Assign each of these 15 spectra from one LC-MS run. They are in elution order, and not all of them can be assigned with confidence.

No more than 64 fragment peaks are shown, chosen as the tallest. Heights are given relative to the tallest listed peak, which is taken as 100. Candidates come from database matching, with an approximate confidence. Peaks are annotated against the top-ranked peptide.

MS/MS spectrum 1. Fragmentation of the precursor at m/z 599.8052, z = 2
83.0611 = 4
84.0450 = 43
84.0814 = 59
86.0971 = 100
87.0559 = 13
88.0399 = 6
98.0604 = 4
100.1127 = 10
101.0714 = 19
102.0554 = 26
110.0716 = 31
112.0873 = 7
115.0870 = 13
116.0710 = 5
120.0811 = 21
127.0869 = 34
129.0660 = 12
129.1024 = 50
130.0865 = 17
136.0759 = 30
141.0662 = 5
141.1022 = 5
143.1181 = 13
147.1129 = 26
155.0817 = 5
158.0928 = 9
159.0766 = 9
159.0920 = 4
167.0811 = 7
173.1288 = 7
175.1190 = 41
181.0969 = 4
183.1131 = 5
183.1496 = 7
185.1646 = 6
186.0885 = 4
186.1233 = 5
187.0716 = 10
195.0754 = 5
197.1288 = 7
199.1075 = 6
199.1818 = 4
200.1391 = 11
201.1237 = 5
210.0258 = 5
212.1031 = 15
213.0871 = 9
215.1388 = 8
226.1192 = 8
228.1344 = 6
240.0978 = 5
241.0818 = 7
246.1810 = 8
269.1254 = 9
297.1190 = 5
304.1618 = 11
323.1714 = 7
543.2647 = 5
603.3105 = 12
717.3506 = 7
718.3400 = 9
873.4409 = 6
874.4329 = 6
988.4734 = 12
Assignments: 175.1190 y1 | 304.1618 y2 | 603.3105 y5 | 718.3400 y6 | 874.4329 y8 | 988.4734 y9 | 543.2647 y10++ | 158.0928 y1-NH3 | 183.1496 a2 | 269.1254 int. PNG | 84.0450 E-H2O immonium | 86.0971 L/I immonium | 87.0559 N immonium | 102.0554 E immonium | 112.0873 R-NH3 immonium
Suggested sequence: IPNGVN[Deamidated]GIEER, 0.45 or IPN[Deamidated]GVNGLEER, 0.30 or IPNGVN[Deamidated]GLEER, 0.20

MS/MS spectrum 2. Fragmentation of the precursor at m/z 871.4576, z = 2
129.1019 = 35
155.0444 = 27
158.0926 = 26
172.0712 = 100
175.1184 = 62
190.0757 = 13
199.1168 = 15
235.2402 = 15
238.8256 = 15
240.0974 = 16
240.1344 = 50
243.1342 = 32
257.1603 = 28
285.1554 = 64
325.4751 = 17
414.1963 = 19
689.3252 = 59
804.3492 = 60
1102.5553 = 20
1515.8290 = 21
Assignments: 175.1184 y1 | 689.3252 y5 | 804.3492 y6 | 1102.5553 y9 | 172.0712 b2 | 285.1554 b3 | 414.1963 b4 | 158.0926 y1-NH3 | 155.0444 b2-NH3 | 257.1603 a3 | 243.1342 int. LE
Suggested sequence: GNLELLGLKN[Deamidated]EQQER, 0.50 or none of these, 0.50

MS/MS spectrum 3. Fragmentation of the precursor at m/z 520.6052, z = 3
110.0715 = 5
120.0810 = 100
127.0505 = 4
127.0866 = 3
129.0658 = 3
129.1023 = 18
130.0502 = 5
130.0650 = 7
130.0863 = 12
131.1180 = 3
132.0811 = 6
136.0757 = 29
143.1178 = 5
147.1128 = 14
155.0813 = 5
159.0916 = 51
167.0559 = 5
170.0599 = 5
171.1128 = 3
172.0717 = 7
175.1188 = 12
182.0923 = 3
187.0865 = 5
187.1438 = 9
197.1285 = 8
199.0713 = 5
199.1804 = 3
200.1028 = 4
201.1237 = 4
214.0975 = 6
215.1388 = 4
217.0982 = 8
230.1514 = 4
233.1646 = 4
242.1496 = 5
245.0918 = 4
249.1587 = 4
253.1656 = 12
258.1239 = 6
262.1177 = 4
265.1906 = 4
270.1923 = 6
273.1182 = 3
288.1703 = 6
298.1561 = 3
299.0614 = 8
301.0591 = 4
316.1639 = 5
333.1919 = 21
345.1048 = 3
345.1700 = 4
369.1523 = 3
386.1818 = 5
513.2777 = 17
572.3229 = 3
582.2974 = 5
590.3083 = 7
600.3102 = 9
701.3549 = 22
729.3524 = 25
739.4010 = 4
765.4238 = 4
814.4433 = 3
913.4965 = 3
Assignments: 147.1128 y1 | 333.1919 y2 | 590.3083 y4 | 270.1923 b2 | 513.2777 b4 | 600.3102 b5 | 729.3524 b6 | 129.1023 y1-H2O | 130.0863 y1-NH3 | 316.1639 y2-NH3 | 253.1656 b2-NH3 | 127.0866 b2-NH3++ | 582.2974 b5-H2O | 701.3549 a6 | 386.1818 int. QAW | 159.0916 W immonium
Suggested sequence: LRQDSELQAWWK, 0.85 or none of these, 0.15

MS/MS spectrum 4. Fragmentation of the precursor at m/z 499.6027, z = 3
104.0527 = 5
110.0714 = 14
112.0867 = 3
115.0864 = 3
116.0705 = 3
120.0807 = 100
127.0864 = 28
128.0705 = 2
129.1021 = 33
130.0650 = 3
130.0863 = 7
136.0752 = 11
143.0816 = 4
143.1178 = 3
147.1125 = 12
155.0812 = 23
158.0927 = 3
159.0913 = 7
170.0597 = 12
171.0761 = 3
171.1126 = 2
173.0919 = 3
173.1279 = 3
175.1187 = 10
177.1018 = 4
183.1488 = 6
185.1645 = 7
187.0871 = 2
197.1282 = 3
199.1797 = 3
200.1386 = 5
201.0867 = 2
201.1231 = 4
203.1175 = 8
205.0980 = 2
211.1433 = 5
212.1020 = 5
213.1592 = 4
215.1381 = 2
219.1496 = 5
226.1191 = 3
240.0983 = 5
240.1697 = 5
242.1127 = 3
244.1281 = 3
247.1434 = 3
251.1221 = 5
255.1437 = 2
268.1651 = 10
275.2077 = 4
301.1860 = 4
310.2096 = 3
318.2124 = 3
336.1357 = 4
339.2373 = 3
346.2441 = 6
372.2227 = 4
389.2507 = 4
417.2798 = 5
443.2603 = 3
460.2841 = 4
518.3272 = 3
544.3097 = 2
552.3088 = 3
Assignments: 147.1125 y1 | 318.2124 y2 | 389.2507 y3 | 460.2841 y4 | 155.0812 b2 | 268.1651 b3 | 129.1021 y1-H2O | 130.0863 y1-NH3 | 301.1860 y2-NH3 | 372.2227 y3-NH3 | 443.2603 y4-NH3 | 544.3097 y5-NH3 | 127.0864 a2 | 240.1697 a3 | 115.0864 int. AA-CO | 143.0816 int. AA | 173.0919 int. TA | 177.1018 int. GF-CO | 183.1488 int. PL-CO | 185.1645 int. LV-CO | 205.0980 int. GF | 211.1433 int. PL | 213.1592 int. LV | 219.1496 int. VF-CO | 226.1191 int. TAA-H2O | 244.1281 int. TAA | 247.1434 int. VF | 310.2096 int. PLV | 336.1357 int. FMG | 104.0527 M immonium | 120.0807 F immonium
Suggested sequence: GPLVFMGFSTAAK[Carbamyl]K, 0.40 or none of these, 0.60

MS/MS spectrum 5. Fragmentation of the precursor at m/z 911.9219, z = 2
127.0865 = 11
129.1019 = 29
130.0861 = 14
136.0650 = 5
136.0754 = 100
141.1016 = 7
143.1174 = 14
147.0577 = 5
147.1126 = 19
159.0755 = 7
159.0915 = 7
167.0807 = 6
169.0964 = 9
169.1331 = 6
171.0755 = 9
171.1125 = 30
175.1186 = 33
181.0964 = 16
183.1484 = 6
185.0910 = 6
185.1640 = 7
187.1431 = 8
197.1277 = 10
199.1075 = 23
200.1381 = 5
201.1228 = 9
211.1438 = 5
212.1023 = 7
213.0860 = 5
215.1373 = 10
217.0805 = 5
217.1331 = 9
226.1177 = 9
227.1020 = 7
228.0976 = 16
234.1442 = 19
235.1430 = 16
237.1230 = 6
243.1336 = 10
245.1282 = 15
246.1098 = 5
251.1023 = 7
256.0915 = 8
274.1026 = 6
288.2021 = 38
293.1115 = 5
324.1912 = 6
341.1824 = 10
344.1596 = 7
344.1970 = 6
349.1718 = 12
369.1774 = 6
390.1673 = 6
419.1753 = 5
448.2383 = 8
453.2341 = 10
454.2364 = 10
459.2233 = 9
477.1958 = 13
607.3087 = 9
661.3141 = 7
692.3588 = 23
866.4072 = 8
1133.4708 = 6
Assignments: 147.1126 y1 | 234.1442 y2 | 349.1718 y3 | 448.2383 y4 | 692.3588 y6 | 866.4072 y7 | 129.1019 y1-H2O | 130.0861 y1-NH3 | 245.1282 b2-H2O | 235.1430 a2 | 344.1970 int. PFV | 419.1753 int. C[Propionamide]PF | 459.2233 int. PFVD | 477.1958 int. PTYD | 136.0754 Y immonium
Suggested sequence: VYPTYDFAC[Propionamide]PFVDSK, 0.35 or none of these, 0.65

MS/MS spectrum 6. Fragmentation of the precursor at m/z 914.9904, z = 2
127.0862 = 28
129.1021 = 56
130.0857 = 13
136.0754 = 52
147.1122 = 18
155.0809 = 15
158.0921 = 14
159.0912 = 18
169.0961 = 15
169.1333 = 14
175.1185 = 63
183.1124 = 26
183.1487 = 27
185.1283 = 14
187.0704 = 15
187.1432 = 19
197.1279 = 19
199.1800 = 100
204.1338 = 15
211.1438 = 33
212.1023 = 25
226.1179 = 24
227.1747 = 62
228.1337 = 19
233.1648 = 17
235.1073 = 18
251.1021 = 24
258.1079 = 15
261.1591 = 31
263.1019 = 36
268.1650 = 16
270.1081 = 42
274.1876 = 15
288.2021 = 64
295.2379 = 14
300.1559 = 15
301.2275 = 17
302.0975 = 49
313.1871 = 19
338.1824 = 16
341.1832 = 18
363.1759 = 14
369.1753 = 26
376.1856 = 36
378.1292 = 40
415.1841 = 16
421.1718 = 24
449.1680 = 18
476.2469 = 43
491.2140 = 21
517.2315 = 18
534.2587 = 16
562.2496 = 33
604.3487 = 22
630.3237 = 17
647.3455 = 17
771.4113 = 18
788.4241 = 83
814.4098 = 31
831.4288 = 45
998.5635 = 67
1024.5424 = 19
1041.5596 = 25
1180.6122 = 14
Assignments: 147.1122 y1 | 204.1338 y2 | 476.2469 y5 | 647.3455 y6 | 831.4288 y8 | 1041.5596 y10 | 227.1747 b2 | 788.4241 b7 | 998.5635 b9 | 129.1021 y1-H2O | 130.0857 y1-NH3 | 630.3237 y6-NH3 | 814.4098 y8-NH3 | 1024.5424 y10-NH3 | 199.1800 a2 | 300.1559 int. IAD | 302.0975 int. ADD | 376.1856 int. DFL | 378.1292 int. DDF | 415.1841 int. IADD | 449.1680 int. ADDF | 491.2140 int. DDFL
Suggested sequence: LIADDFLPLPSK[Carbamyl]GNTGK, 0.40 or none of these, 0.60

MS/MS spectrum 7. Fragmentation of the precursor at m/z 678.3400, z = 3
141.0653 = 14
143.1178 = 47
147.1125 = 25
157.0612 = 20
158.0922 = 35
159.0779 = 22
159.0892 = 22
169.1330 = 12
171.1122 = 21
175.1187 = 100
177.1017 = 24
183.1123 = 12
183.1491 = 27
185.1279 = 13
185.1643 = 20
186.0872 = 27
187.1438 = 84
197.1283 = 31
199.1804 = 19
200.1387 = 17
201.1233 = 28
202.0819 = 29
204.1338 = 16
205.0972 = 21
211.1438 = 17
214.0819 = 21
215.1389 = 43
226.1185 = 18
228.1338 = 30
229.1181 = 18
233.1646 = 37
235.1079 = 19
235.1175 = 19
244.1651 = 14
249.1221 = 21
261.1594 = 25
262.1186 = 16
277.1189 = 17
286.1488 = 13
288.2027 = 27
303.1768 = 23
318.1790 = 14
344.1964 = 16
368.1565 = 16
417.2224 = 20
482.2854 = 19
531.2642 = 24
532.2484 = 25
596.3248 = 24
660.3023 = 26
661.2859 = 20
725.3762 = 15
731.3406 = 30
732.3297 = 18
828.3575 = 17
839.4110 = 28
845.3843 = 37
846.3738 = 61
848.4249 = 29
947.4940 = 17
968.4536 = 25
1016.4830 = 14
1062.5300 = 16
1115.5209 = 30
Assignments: 175.1187 y1 | 303.1768 y2 | 417.2224 y3 | 531.2642 y4 | 660.3023 y5 | 731.3406 y6 | 845.3843 y7 | 159.0779 b2 | 158.0922 y1-NH3 | 286.1488 y2-NH3 | 828.3575 y7-NH3 | 141.0653 b2-H2O | 262.1186 int. GFG | 318.1790 int. LGF
Suggested sequence: ASSNLDLLGFGINAENNQR, 0.70 or ASSNLNLLGFGINAEN[Deamidated]NQR, 0.10 or ASSNLNLLGFGIN[Deamidated]AENNQR, 0.05 or none of these, 0.15

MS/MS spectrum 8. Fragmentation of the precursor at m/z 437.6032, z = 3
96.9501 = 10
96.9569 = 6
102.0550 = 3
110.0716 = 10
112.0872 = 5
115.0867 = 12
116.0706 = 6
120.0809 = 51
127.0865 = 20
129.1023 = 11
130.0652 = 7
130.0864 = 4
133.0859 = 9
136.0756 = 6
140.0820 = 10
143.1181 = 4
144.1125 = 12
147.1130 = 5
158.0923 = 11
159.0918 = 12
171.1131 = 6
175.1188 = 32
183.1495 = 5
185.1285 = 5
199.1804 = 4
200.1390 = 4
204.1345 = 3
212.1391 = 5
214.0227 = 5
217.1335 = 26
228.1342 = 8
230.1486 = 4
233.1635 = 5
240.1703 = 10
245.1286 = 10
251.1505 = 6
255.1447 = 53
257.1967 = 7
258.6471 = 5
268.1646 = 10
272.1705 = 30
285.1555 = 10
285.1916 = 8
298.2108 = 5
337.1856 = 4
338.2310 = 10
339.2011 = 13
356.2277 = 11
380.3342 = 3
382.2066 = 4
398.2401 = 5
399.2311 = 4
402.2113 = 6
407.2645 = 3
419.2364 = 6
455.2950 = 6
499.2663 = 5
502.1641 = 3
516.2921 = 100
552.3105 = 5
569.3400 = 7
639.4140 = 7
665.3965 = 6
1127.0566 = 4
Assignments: 175.1188 y1 | 272.1705 y2 | 419.2364 y3 | 516.2921 y4 | 258.6471 y4++ | 285.1916 b2 | 356.2277 b3 | 455.2950 b4 | 569.3400 b5 | 158.0923 y1-NH3 | 255.1447 y2-NH3 | 402.2113 y3-NH3 | 499.2663 y4-NH3 | 268.1646 b2-NH3 | 339.2011 b3-NH3 | 552.3105 b5-NH3 | 665.3965 b6-NH3 | 144.1125 a1 | 257.1967 a2 | 143.1181 int. AV-CO | 171.1131 int. AV | 185.1285 int. LA | 200.1390 int. NL-CO | 217.1335 int. PF-CO | 228.1342 int. NL | 245.1286 int. PF | 285.1555 int. AVN | 398.2401 int. LAVN | 112.0872 R-NH3 immonium | 120.0809 F immonium
Suggested sequence: [Carbamyl]-KLAVNLIPFPR, 0.45 or K[Carbamyl]LAVNLIPFPR, 0.40 or none of these, 0.15

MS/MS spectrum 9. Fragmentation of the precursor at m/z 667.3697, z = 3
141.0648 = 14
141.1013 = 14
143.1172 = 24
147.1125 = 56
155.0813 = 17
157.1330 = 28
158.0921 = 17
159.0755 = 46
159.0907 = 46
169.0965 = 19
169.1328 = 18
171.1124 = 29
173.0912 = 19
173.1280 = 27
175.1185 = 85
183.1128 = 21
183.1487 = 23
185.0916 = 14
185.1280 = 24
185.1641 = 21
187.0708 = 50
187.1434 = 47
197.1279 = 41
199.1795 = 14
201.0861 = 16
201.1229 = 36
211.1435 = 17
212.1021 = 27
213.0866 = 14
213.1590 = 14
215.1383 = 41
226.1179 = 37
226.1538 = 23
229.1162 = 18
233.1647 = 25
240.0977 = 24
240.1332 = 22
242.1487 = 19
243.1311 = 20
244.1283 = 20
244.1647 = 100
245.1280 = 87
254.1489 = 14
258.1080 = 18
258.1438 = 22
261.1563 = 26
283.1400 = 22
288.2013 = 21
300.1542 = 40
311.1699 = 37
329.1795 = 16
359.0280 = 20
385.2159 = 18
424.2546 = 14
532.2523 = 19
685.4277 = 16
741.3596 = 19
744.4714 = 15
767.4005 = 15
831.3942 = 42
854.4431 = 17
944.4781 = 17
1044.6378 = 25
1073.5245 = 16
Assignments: 147.1125 y1 | 244.1647 y2 | 685.4277 y7 | 385.2159 b3 | 532.2523 b4 | 831.3942 b7 | 944.4781 b8 | 1073.5245 b9 | 226.1538 y2-H2O | 767.4005 b7-CH4SO
Suggested sequence: RIDM[Oxidation]IEGLEQIAGLSIPK with an M+1 precursor, 0.85 or none of these, 0.15

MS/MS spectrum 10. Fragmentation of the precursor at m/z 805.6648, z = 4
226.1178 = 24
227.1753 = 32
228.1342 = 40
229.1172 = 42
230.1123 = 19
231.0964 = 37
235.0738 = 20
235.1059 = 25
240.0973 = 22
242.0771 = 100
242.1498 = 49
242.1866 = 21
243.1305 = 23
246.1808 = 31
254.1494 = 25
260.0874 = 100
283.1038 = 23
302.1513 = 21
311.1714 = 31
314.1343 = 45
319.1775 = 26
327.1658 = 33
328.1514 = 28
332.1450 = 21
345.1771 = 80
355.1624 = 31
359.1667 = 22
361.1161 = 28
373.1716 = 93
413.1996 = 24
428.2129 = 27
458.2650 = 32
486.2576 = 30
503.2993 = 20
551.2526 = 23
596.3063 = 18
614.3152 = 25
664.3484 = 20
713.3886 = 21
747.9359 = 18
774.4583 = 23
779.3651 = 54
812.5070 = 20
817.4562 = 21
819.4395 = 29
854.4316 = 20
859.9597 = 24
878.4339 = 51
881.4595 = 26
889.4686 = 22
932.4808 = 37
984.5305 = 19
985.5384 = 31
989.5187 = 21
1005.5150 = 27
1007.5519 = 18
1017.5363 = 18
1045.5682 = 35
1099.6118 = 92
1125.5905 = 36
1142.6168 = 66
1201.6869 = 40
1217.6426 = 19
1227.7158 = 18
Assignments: 246.1808 y2 | 817.4562 y7 | 932.4808 y8 | 1045.5682 y9 | 1142.6168 y10 | 881.4595 y16++ | 260.0874 b3 | 373.1716 b4 | 486.2576 b5 | 614.3152 b7 | 713.3886 b8 | 242.0771 b3-H2O | 355.1624 b4-H2O | 596.3063 b7-H2O | 1125.5905 b12-H2O | 345.1771 a4 | 458.2650 a5 | 228.1342 int. GAV | 242.1498 int. LGA | 314.1343 int. TET-H2O | 332.1450 int. TET
Suggested sequence: GSDILGAVTETVSDIGSSM[Oxidation]IKPIDNANTK[Carbamyl]VK, 0.30 or none of these, 0.70

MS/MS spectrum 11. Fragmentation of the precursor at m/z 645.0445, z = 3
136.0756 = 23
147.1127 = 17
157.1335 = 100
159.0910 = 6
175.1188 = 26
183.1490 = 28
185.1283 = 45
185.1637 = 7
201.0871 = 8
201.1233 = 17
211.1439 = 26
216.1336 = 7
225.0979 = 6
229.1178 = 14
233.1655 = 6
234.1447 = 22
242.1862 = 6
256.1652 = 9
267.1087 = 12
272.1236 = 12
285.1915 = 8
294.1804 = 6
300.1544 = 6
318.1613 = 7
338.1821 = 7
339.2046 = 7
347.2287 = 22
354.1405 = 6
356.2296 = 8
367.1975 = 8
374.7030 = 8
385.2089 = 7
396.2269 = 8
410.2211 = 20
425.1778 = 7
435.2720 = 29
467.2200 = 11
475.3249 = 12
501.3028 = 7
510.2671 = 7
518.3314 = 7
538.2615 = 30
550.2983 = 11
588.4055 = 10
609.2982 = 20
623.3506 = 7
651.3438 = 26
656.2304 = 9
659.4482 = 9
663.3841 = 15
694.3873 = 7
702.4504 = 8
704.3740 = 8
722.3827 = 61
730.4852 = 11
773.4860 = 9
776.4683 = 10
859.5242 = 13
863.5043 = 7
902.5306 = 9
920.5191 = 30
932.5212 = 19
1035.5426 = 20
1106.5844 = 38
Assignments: 147.1127 y1 | 234.1447 y2 | 347.2287 y3 | 518.3314 y4 | 702.4504 y6 | 773.4860 y7 | 902.5306 y8 | 501.3028 y9++ | 201.1233 b2 | 338.1821 b3 | 467.2200 b4 | 538.2615 b5 | 651.3438 b6 | 722.3827 b7 | 410.2211 b8++ | 932.5212 b9 | 216.1336 y2-H2O | 704.3740 b7-H2O | 510.2671 a5 | 623.3506 a6 | 694.3873 a7 | 256.1652 int. ALA | 272.1236 int. EAA | 300.1544 int. VEA | 354.1405 int. SHE | 356.2296 int. ALK[Carbamyl] | 385.2089 int. EALA | 425.1778 int. SHEA
Suggested sequence: LSHEALAPLVEAALK[Carbamyl]LSK, 0.55 or none of these, 0.45

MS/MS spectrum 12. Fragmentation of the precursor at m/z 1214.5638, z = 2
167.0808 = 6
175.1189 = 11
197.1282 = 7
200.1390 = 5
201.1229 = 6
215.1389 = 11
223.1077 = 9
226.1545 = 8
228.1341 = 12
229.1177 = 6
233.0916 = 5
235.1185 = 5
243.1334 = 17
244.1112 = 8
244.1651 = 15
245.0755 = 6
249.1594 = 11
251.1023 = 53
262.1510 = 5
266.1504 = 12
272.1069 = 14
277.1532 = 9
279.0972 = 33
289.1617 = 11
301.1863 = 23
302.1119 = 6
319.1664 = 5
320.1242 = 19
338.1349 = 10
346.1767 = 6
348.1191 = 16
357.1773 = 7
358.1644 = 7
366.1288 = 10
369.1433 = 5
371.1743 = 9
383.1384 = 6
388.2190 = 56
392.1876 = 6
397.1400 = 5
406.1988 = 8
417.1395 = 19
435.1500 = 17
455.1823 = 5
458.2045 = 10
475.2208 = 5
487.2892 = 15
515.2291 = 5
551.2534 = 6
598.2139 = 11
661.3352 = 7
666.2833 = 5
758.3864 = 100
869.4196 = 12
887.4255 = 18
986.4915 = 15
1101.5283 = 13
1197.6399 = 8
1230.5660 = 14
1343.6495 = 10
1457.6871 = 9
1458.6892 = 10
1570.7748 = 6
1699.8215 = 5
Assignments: 244.1651 y2 | 301.1863 y3 | 388.2190 y4 | 487.2892 y5 | 661.3352 y6 | 758.3864 y7 | 887.4255 y8 | 986.4915 y9 | 1101.5283 y10 | 1230.5660 y11 | 1343.6495 y12 | 1457.6871 y13 | 1570.7748 y14 | 1699.8215 y15 | 279.0972 b2 | 366.1288 b3 | 226.1545 y2-H2O | 869.4196 y8-H2O | 348.1191 b3-H2O | 435.1500 b4-H2O | 598.2139 b5-H2O | 251.1023 a2 | 338.1349 a3 | 200.1390 int. LN-CO | 201.1229 int. VE-CO | 215.1389 int. LE-CO | 228.1341 int. LN | 229.1177 int. VE | 243.1334 int. LE | 244.1112 int. PC[Propionamide]-CO | 245.0755 int. ED | 249.1594 int. YL-CO | 272.1069 int. PC[Propionamide] | 277.1532 int. YL | 357.1773 int. ELN | 371.1743 int. PC[Propionamide]V | 406.1988 int. YLE | 458.2045 int. PC[Propionamide]VS | 515.2291 int. PC[Propionamide]VSG | 1458.6892 y13 iso1
Suggested sequence: DYSSYLELNLEDVEPC[Propionamide]VSGPK, 0.90

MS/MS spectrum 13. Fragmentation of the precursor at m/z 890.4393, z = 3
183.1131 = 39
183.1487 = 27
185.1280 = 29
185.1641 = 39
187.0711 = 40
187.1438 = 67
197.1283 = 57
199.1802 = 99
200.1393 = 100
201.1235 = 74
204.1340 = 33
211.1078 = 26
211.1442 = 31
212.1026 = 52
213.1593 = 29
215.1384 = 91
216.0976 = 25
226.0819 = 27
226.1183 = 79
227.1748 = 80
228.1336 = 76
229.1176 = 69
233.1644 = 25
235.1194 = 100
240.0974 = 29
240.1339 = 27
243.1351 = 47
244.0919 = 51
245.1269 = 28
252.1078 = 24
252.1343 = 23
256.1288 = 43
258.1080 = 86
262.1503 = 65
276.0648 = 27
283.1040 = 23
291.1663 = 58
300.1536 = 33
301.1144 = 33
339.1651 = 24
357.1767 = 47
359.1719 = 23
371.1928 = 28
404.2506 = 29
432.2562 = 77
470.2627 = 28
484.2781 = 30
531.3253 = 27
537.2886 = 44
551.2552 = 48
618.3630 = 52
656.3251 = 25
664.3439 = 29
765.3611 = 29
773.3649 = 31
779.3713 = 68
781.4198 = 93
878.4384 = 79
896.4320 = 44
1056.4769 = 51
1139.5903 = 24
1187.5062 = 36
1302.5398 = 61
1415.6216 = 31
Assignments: 262.1503 y2 | 432.2562 y4 | 531.3253 y5 | 618.3630 y6 | 781.4198 y7 | 1056.4769 y9 | 1187.5062 y10 | 1302.5398 y11 | 1415.6216 y12 | 227.1748 b2 | 484.2781 b5 | 1139.5903 b11 | 245.1269 y2-NH3 | 878.4384 y8-H2O | 199.1802 a2 | 228.1336 int. GIG | 240.0974 int. AEG-H2O | 258.1080 int. AEG | 300.1536 int. EGI | 339.1651 int. EVQ-H2O | 357.1767 int. EVQ | 371.1928 int. QEI | 470.2627 int. VQEI
Suggested sequence: ILAEGIGEVQEIIDMC[Carbamidomethyl]DYSVGLSR with an M+2 precursor, 0.99

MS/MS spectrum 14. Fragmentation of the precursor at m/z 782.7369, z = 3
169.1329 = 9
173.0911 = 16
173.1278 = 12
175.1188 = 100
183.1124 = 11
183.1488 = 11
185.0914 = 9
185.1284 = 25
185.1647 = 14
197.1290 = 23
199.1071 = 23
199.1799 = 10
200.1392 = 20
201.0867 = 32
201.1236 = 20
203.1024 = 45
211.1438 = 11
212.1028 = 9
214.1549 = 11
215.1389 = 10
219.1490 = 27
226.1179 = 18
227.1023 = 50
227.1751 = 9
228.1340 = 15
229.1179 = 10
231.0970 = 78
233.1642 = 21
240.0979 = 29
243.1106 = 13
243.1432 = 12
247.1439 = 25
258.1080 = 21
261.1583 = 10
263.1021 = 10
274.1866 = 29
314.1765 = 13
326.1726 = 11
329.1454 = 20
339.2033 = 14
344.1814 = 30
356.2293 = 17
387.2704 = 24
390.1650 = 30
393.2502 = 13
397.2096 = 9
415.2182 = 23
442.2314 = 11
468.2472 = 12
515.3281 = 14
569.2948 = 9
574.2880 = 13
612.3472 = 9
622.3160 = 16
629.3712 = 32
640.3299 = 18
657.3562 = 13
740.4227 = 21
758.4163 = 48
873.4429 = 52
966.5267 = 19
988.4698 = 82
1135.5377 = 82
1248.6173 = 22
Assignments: 175.1188 y1 | 274.1866 y2 | 387.2704 y3 | 515.3281 y4 | 629.3712 y5 | 758.4163 y6 | 873.4429 y7 | 988.4698 y8 | 1135.5377 y9 | 1248.6173 y10 | 231.0970 b2 | 344.1814 b3 | 415.2182 b4 | 657.3562 b6 | 612.3472 y5-NH3 | 326.1726 b3-H2O | 397.2096 b4-H2O | 569.2948 b5-NH3 | 640.3299 b6-NH3 | 203.1024 a2 | 173.0911 int. AE-CO | 185.1284 int. LA | 201.0867 int. AE | 233.1642 int. LF-CO | 240.0979 int. EQ-H2O | 243.1106 int. NQ | 243.1432 int. AK[Carbamyl] | 258.1080 int. EQ | 261.1583 int. LF | 263.1021 int. FD | 329.1454 int. AEQ | 356.2293 int. LAK[Carbamyl] | 442.2314 int. LAEQ
Suggested sequence: TELAK[Carbamyl]ALAEQLFDDENQLVR, 0.90

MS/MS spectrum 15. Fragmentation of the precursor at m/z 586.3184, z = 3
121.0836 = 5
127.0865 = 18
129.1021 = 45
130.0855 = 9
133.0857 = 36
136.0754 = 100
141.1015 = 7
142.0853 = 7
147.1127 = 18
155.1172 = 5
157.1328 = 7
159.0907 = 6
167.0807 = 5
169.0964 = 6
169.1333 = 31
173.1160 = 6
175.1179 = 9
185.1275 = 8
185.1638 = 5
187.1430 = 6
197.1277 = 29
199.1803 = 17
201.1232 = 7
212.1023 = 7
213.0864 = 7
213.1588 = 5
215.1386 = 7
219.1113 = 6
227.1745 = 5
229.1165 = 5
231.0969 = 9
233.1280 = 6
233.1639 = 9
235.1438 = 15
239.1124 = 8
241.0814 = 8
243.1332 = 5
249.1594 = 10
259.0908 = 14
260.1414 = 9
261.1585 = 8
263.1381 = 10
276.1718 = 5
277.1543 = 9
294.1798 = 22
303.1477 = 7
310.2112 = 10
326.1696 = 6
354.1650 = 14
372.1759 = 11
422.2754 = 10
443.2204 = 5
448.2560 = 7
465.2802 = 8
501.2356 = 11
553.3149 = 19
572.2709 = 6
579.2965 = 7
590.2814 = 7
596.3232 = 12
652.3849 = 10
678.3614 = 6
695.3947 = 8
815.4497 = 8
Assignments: 147.1127 y1 | 294.1798 y2 | 465.2802 y3 | 596.3232 y4 | 695.3947 y5 | 259.0908 b2 | 372.1759 b3 | 590.2814 b5 | 129.1021 y1-H2O | 130.0855 y1-NH3 | 276.1718 y2-H2O | 277.1543 y2-NH3 | 448.2560 y3-NH3 | 579.2965 y4-NH3 | 678.3614 y5-NH3 | 241.0814 b2-H2O | 354.1650 b3-H2O | 501.2356 b4-H2O | 572.2709 b5-H2O | 231.0969 a2 | 310.2112 int. PVL | 136.0754 Y immonium
Suggested sequence: EELFAPVLYVMK[Carbamyl]FK, 0.85 or none of these, 0.15

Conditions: Peptides were generated by digestion with trypsin. Fragmentation used: HCD.